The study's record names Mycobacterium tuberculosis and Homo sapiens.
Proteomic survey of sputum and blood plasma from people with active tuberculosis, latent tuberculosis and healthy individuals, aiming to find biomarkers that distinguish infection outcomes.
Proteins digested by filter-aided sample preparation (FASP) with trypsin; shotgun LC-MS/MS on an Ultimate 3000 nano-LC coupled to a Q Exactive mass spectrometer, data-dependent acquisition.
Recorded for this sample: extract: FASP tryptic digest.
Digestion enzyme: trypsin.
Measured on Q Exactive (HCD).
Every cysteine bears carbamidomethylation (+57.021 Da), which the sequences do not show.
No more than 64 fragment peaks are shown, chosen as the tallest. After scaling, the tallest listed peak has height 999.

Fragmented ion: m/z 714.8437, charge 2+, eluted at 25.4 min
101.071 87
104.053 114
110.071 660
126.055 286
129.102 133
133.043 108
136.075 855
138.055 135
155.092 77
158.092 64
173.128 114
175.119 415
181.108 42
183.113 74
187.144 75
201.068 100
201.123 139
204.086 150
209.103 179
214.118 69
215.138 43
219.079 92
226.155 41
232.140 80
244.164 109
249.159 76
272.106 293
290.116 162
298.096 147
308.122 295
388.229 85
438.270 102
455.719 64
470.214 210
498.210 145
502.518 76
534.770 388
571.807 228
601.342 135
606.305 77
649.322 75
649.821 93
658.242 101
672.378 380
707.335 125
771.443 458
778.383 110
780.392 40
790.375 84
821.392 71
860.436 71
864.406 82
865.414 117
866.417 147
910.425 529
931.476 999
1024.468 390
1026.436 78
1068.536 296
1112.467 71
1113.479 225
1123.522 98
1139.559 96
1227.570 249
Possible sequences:
1. MSAAHCVANVNVR, almost certain
PTMs: only the fixed ones; Mass error: -2.3 ppm; Cleavages seen: 10 of 12; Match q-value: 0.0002; Protein: Neutrophil elastase (ELANE, P08246); Observed mass: 1427.673 Da
Fragment annotation: M immonium = 104.053, H immonium = 110.071, C(cam) immonium = 133.043, y(1)-NH3 = 158.092, y(1) = 175.119, int. AH-CO = 181.108, b(2)-H2O = 201.068, int. AH = 209.103, int. NV = 214.118, b(2) = 219.079, b(3)-H2O = 272.106, b(3) = 290.116, int. HC = 298.096, y(3) = 388.229, a(5) = 470.214, b(5) = 498.210, y(9)^2+ = 534.770, y(5) = 601.342, y(12)^2+ = 649.322, y(12)^2+ 13C = 649.821, b(6) = 658.242, y(6) = 672.378, y(7) = 771.443, y(8) = 931.476, y(9) = 1068.536, y(10) = 1139.559